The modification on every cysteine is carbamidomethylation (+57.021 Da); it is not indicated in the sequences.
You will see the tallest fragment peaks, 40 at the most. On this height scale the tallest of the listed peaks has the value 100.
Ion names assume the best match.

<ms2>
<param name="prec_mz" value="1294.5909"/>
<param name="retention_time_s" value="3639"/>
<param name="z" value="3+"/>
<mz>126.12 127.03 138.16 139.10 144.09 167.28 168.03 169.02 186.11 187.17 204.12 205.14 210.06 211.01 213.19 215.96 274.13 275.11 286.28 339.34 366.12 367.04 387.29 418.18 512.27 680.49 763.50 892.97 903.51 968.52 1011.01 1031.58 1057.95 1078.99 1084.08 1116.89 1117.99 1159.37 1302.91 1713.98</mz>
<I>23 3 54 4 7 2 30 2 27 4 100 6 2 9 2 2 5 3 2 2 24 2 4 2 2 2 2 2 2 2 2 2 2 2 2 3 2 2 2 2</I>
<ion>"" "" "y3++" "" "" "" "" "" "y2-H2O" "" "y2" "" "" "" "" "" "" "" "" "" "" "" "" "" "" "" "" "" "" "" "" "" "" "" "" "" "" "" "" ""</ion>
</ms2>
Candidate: IECVSAETTEDCIAKIMNGEADAM(ox)SLDGGFVYIAGK
Confidence: 30%
Close rivals: IECVSAETTEDCIAKIM(ox)NGEADAMSLDGGFVYIAGK (30%); other (40%)
The fragments leave the site open.
Neutral mass: 3880.751 Da

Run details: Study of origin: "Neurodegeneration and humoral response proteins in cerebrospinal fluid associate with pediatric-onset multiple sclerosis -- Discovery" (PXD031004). The specimen is from Homo sapiens. The sample: material: cerebrospinal fluid; time: first demyelinating attack. Protease for the digest: trypsin. Spectra were acquired on Orbitrap Fusion. Fragment masses are of low resolution, good to about 0.5 m/z.